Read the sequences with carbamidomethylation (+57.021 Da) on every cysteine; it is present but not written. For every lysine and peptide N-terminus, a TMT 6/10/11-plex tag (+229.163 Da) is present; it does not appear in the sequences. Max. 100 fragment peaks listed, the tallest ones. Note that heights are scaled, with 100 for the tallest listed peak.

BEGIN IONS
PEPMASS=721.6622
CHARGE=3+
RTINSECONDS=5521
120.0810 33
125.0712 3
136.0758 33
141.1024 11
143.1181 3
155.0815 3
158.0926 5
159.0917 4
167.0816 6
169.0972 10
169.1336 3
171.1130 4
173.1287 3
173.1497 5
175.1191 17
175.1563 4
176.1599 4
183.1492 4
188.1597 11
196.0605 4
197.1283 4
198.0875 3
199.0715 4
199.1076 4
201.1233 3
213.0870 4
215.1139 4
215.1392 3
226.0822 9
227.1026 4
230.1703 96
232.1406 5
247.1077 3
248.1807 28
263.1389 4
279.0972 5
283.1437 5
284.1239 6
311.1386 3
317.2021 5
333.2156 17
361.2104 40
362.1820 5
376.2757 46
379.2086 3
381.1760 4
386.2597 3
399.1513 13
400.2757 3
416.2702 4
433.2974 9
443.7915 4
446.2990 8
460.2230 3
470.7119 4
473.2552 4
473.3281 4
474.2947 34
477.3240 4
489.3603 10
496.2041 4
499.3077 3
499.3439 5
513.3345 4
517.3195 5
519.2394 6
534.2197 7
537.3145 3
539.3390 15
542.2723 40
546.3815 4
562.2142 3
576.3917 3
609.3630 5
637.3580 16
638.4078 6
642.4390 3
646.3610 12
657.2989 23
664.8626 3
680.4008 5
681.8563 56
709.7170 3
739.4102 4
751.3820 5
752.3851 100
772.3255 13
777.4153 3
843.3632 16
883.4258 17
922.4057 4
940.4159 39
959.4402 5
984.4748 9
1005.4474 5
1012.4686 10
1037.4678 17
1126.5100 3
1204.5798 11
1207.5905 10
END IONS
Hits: {"MLYDMENPPADDYFGR": "99%"}
Mods: only the fixed ones
Monoisotopic mass: 2161.9652 Da
Precursor mass error: -0.2 ppm
Share of listed intensity explained: 62%
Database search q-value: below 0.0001
From protein: Lipoma-preferred partner homolog (Lpp, Q8BFW7)
Taxon: Mus musculus
Annotated peaks:
* 175.1191 = y1
* 232.1406 = y2
* 379.2086 = y3
* 542.2723 = y4
* 657.2989 = y5
* 772.3255 = y6
* 843.3632 = y7
* 940.4159 = y8
* 470.7119 = y8 2+
* 1037.4678 = y9
* 519.2394 = y9 2+
* 361.2104 = b1
* 474.2947 = b2
* 637.3580 = b3
* 752.3851 = b4
* 883.4258 = b5
* 1012.4686 = b6
* 1126.5100 = b7
* 158.0926 = y1-NH3
* 215.1139 = y2-NH3
* 362.1820 = y3-NH3
* 922.4057 = y8-H2O
* 333.2156 = a1
* 446.2990 = a2
* 609.3630 = a3
* 984.4748 = a6
* 141.1024 = internal-PA-CO
* 169.0972 = internal-PA
* 279.0972 = internal-YD
* 283.1437 = internal-YF-CO
* 284.1239 = internal-PAD
* 311.1386 = internal-YF
* 381.1760 = internal-PPAD
* 399.1513 = internal-PADD
* 496.2041 = internal-PPADD
* 562.2142 = internal-PADDY
* 120.0810 = imm F
* 136.0758 = imm Y
* 230.1703 = whole tag

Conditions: The sample was obtained from Mus musculus. The sample: material: liver. Enzyme: trypsin. Acquisition instrument: Q Exactive HF.